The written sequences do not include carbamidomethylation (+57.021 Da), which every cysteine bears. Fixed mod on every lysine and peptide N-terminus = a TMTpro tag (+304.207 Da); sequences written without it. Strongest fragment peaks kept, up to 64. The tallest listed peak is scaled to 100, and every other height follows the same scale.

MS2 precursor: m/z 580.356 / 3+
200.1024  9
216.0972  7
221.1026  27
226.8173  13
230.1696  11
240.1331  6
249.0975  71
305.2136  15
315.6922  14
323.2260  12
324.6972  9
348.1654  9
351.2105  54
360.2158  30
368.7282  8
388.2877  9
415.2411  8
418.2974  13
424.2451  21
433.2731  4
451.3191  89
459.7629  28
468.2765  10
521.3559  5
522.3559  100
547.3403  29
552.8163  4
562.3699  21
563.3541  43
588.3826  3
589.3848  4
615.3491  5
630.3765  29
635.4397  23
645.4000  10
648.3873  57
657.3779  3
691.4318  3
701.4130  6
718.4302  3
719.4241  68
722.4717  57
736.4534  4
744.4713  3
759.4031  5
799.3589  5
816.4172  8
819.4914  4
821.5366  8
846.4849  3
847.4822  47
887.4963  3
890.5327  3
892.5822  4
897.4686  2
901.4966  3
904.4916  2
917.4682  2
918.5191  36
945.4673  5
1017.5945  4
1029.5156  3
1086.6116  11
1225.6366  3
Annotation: 200.1024 (AQ internal), 305.2136 (whole tag), 418.2974 (b1), 451.3191 (y1), 522.3559 (y2), 547.3403 (b2), 630.3765 (b3-H2O), 635.4397 (y3), 648.3873 (b3), 691.4318 (a4), 701.4130 (b4-H2O), 719.4241 (b4), 722.4717 (y4), 819.4914 (a5), 821.5366 (y5), 847.4822 (b5), 892.5822 (y6), 901.4966 (b6-NH3), 918.5191 (b6), 1017.5945 (b7), 1086.6116 (b8-H2O)
Suggested sequence: LETAQAVSLAK
Conf.: 0.99
Elemental formula: C65[13C]14H137N15[15N]4O23
Intensity explained: 55%
Source protein: NAD kinase (nadK, Q6MII5)
Position in protein: 29-39
Neutral mass: 1738.046 Da

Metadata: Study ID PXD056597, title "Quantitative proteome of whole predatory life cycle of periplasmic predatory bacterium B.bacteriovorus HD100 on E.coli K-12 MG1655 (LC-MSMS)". The specimen is from Bdellovibrio bacteriovorus HD100. Experimental condition: strain: HD100 and K-12 MG1655; material: cell pellet; genotype: wild type; medium: Ca/HEPES buffer. Protease: trypsin. Spectra from Orbitrap Fusion Lumos.